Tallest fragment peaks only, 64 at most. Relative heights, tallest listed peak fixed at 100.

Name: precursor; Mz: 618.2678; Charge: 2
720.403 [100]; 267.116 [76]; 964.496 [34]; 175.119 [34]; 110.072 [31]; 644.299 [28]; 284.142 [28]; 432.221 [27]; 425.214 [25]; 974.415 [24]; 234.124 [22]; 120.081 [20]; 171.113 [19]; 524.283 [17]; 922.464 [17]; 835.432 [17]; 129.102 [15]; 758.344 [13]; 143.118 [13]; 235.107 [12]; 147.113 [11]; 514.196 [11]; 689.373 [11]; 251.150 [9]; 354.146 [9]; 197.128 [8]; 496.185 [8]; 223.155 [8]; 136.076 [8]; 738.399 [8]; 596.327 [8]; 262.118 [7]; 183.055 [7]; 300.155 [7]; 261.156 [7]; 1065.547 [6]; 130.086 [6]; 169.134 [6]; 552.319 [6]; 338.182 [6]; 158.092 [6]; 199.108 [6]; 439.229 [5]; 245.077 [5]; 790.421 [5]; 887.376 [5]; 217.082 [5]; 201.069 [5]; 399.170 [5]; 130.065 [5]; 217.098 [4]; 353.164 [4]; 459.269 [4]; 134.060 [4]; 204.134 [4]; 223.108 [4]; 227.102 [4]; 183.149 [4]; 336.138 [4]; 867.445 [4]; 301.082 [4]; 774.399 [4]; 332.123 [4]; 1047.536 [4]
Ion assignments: 175.119 (y1 +R) | 432.221 (y4 +GAE) | 644.299 (y6 +PD) | 758.344 (y7 +N) | 887.376 (y8 +E) | 974.415 (y9 +S) | 262.118 (b2 +NF) | 158.092 (y1-NH3) | 332.123 (b3-NH3) | 234.124 (a2) | 120.081 (F immonium)
Potential peptides:
* NFSENPDGAER | 0.99
Theoretical neutral mass: 1234.5214 Da | Mass error: -0.3 ppm | Intensity explained: 23% | Backbone bonds with an ion: 6 of 10 | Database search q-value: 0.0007 | Source protein: Plasminogen activator inhibitor 1 RNA-binding protein (LOC118266810, A0A2H1WD76) | Protein's organism: Spodoptera frugiperda | Neutral mass: 1234.521 Da | Residues the ladder does not order: N1-F2, P6-D7, G8-E10

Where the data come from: Species listed for the study: Spodoptera frugiperda and Trichoplusia ni. Sample details: strain: Sf21; material: cells; extract: tryptic peptides, high pH reversed-phase prefractionated; method: MaxQuant Andromeda peak list, HCD FTMS. Digested with trypsin. The peak lists were processed by MaxQuant, which moves fragments of known charge to their 1+ m/z.